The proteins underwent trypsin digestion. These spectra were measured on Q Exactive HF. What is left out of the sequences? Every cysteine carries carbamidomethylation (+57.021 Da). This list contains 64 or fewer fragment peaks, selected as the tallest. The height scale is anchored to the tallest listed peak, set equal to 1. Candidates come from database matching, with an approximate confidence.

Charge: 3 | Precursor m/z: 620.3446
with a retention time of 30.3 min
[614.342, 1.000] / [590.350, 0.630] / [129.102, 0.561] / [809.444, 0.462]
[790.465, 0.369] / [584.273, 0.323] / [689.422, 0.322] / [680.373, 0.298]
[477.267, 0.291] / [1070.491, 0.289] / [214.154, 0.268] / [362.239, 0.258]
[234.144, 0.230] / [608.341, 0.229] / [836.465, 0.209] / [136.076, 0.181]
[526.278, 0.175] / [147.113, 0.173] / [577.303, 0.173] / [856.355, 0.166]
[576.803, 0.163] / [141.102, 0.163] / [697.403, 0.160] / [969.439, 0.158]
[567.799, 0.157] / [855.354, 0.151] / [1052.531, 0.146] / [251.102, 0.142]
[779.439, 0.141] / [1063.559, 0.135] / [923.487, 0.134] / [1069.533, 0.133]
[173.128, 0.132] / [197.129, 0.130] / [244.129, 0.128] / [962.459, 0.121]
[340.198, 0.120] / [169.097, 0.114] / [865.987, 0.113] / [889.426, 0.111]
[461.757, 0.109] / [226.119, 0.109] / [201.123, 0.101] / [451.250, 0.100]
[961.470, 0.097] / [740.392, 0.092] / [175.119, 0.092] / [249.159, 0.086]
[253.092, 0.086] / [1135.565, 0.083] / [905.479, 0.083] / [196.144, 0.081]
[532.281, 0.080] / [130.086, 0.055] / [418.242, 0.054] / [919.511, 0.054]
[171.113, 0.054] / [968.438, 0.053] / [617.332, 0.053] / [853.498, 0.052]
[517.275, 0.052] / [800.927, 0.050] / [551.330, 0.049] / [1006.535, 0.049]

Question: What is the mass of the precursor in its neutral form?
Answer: Neutral mass: 1858.012 Da; formula: (m/z − 1.00728) × 3.

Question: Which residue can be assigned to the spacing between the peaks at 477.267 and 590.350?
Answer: A difference of 113.083 is observed; it matches leucine or isoleucine (L/I), residue mass 113.084.

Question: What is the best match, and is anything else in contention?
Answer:
- QIGRLEVGSETVIDKSK - 0.99

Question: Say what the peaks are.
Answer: y(1)-H2O at 129.102, y(1)-NH3 at 130.086, y(1) at 147.113, IG internal at 171.113, TV-CO internal at 173.128, TV internal at 201.123, a(2) at 214.154, y(2) at 234.144, DK internal at 244.129, b(6)-H2O++ at 340.198, y(3) at 362.239, b(8)-H2O++ at 418.242, y(8)-H2O++ at 451.250, b(9)-H2O++ at 461.757, y(4) at 477.267, b(10)-H2O++ at 526.278, y(10)++ at 532.281, b(5)-NH3 at 551.330, b(11)-H2O++ at 576.803, b(11)-NH3++ at 577.303, y(5) at 590.350, precursor-H2O+++ at 614.342, b(6)-NH3 at 680.373, y(6) at 689.422, b(6) at 697.403, b(14)-H2O++ at 740.392, b(7)-NH3 at 779.439, y(7) at 790.465, y(15)-NH3++ at 800.927, y(15)++ at 809.444, b(8)-NH3 at 836.465, b(8) at 853.498, y(16)++ at 865.987, y(8) at 919.511, b(9)-NH3 at 923.487, y(9) at 1006.535, b(10)-NH3 at 1052.531, y(10) at 1063.559

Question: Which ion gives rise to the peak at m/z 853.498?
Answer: Ion: b(8). m/z: 853.498. Corresponds to the first 8 residues (QIGRLEVG), charge 1+.

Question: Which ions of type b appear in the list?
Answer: b6 and b8.

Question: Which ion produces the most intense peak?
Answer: m/z 614.342 is identified as precursor-H2O+++, representing the whole peptide after loss of water.

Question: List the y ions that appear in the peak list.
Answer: y1, y2, y3, y4, y5, y6, y7, y8, y9, y10, y15 and y16.